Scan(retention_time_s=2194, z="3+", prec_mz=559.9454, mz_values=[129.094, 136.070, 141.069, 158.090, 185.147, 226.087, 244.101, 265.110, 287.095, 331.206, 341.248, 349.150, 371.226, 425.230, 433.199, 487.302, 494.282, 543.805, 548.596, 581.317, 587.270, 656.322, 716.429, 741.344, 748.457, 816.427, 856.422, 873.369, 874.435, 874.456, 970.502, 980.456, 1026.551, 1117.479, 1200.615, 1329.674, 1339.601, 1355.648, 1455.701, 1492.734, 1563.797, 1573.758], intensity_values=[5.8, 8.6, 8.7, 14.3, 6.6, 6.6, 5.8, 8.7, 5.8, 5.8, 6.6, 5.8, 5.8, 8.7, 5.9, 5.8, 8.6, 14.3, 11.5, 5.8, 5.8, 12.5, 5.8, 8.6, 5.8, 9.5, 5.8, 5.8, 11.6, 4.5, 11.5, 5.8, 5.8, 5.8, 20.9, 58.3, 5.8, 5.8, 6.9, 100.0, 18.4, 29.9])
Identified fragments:
| m/z | ion |
|---|---|
| 158.090 | a2 |
| 349.150 | b3 |
| 487.302 | y4 |
| 543.805 | y9^2+ |
| 856.422 | y7-18 |
| 874.435 | y7 |
| 970.502 | y8-17 |
| 1200.615 | y10 |
| 1329.674 | y11 |
| 1492.734 | y12 |
| 1563.797 | y13 |
Possible peptides:
- NAYENVLEEEGRVR 0.99
Mods: none | Monoisotopic mass: 1676.8118 Da | Precursor mass error: +1.5 ppm | Intensity explained: 53% | Protein: PDZK1-interacting protein 1 (Pdzk1ip1, Q9CQH0) | Protein positions: 97-110 | Species: Mus musculus | Precursor neutral mass: 1676.814 Da

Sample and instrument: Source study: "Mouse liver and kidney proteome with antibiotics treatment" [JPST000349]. Taxonomy: Mus musculus. Conditions of this sample: material: kidney. Protein digestion was performed with trypsin. Source instrument: TripleTOF 5600.